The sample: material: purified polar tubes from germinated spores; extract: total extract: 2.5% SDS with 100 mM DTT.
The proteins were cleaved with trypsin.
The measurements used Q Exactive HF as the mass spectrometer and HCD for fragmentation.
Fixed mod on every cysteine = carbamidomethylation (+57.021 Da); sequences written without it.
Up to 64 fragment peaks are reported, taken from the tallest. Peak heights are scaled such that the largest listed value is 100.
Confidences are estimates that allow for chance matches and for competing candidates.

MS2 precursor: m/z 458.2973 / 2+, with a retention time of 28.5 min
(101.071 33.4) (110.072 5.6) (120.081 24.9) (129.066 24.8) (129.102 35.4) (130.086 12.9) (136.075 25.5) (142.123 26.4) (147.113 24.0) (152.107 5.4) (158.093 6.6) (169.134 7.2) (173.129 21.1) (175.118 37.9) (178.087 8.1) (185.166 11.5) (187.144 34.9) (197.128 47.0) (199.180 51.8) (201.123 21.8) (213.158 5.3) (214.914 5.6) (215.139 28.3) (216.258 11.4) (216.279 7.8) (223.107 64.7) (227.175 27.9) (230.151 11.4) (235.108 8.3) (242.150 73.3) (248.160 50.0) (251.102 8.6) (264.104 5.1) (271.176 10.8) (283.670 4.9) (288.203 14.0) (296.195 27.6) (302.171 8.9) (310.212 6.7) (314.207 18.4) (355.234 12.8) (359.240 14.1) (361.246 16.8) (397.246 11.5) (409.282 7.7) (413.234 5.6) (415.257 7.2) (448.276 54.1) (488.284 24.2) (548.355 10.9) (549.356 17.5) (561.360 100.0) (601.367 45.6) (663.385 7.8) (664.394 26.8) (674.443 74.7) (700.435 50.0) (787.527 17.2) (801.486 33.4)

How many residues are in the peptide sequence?
A total of 9 residues.

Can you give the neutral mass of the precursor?
A neutral mass of 914.580 Da follows from (m/z − 1.00728) × 2.

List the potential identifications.
1. GALLISLTK (0.99)

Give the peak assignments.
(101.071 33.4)[a2] (110.072 5.6)[?] (120.081 24.9)[?] (129.066 24.8)[b2] (129.102 35.4)[y1-H2O] (130.086 12.9)[y1-NH3] (136.075 25.5)[?] (142.123 26.4)[?] (147.113 24.0)[y1] (152.107 5.4)[?] (158.093 6.6)[?] (169.134 7.2)[?] (173.129 21.1)[?] (175.118 37.9)[?] (178.087 8.1)[?] (185.166 11.5)[?] (187.144 34.9)[?] (197.128 47.0)[?] (199.180 51.8)[?] (201.123 21.8)[?] (213.158 5.3)[?] (214.914 5.6)[?] (215.139 28.3)[?] (216.258 11.4)[?] (216.279 7.8)[?] (223.107 64.7)[?] (227.175 27.9)[?] (230.151 11.4)[y2-H2O] (235.108 8.3)[?] (242.150 73.3)[b3] (248.160 50.0)[y2] (251.102 8.6)[?] (264.104 5.1)[?] (271.176 10.8)[?] (283.670 4.9)[?] (288.203 14.0)[?] (296.195 27.6)[?] (302.171 8.9)[internal-SLT] (310.212 6.7)[?] (314.207 18.4)[?] (355.234 12.8)[b4] (359.240 14.1)[?] (361.246 16.8)[y3] (397.246 11.5)[?] (409.282 7.7)[?] (413.234 5.6)[?] (415.257 7.2)[internal-ISLT] (448.276 54.1)[y4] (488.284 24.2)[?] (548.355 10.9)[?] (549.356 17.5)[?] (561.360 100.0)[y5] (601.367 45.6)[?] (663.385 7.8)[?] (664.394 26.8)[?] (674.443 74.7)[y6] (700.435 50.0)[?] (787.527 17.2)[y7] (801.486 33.4)[?]
Likely interfering peptide: ITVLEALR (2+), giving y1 175.12, b2 215.14, y2 288.20, b3 314.21, y3 359.24, y4 488.28, y5 601.37, y6 700.44, y7 801.49